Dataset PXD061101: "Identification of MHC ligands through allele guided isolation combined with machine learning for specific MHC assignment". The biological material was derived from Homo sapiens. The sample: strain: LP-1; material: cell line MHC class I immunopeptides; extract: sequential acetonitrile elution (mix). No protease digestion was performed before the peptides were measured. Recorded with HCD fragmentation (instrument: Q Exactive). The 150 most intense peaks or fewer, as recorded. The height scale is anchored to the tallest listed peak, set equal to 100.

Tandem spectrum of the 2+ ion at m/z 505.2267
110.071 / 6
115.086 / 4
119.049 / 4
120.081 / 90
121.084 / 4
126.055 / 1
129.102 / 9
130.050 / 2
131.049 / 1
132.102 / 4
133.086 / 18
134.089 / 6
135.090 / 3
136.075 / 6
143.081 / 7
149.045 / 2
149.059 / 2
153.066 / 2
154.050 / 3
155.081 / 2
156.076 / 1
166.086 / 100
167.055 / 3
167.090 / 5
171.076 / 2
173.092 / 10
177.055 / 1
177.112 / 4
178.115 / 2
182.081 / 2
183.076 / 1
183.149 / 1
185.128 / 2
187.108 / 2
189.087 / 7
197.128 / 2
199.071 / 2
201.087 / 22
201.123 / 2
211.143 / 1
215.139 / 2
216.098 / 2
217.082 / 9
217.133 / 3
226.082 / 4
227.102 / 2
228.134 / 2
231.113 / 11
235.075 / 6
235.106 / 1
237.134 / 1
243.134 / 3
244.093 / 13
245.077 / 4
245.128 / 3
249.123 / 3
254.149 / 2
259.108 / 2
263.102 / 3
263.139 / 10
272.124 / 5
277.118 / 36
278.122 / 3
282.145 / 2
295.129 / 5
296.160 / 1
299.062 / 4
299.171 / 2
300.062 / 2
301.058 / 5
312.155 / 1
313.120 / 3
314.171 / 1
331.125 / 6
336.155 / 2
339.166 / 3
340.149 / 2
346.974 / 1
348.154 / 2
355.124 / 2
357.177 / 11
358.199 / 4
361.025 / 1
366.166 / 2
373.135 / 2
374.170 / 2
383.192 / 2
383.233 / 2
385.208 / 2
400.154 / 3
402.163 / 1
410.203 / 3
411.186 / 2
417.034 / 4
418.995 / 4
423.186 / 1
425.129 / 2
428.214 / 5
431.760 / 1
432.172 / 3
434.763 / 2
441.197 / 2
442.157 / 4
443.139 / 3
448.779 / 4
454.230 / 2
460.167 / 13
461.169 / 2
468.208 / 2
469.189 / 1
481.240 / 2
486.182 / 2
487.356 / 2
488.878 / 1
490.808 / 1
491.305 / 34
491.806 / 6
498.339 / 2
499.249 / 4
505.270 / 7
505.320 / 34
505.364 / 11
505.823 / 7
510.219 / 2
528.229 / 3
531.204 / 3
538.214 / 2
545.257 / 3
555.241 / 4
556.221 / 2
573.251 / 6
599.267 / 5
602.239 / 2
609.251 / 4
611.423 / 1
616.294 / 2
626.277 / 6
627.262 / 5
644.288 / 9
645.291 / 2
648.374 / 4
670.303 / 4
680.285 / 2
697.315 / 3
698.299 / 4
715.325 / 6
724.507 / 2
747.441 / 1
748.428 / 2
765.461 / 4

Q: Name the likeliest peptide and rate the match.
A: SENELAAEF - 99%

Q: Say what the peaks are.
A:
* 166.086 = y1 +F
* 295.129 = y2 +E
* 366.166 = y3 +A
* 217.082 = b2 +SE
* 331.125 = b3 +N
* 460.167 = b4 +E
* 573.251 = b5 +L
* 644.288 = b6 +A
* 715.325 = b7 +A
* 277.118 = y2-H2O
* 348.154 = y3-H2O
* 199.071 = b2-H2O
* 442.157 = b4-H2O
* 443.139 = b4-NH3
* 555.241 = b5-H2O
* 556.221 = b5-NH3
* 626.277 = b6-H2O
* 627.262 = b6-NH3
* 697.315 = b7-H2O
* 698.299 = b7-NH3
* 189.087 = a2
* 432.172 = a4
* 545.257 = a5
* 616.294 = a6
* 115.086 = internal AA-CO
* 143.081 = internal AA
* 173.092 = internal AE-CO
* 183.076 = internal AE-H2O
* 185.128 = internal LA
* 201.087 = internal AE
* 215.139 = internal EL-CO
* 216.098 = internal EN-CO
* 226.082 = internal EN-H2O
* 243.134 = internal EL
* 244.093 = internal EN
* 272.124 = internal AAE
* 296.160 = internal ELA-H2O
* 314.171 = internal ELA
* 339.166 = internal NEL-H2O
* 355.124 = internal ENE-H2O
* 357.177 = internal NEL
* 373.135 = internal ENE
* 385.208 = internal ELAA
* 428.214 = internal NELA
* 120.081 = F immonium
* 121.084 = F immonium isotope
* 167.090 = y1 isotope
* 278.122 = y2-H2O isotope
* 461.169 = b4 isotope
* 645.291 = b6 isotope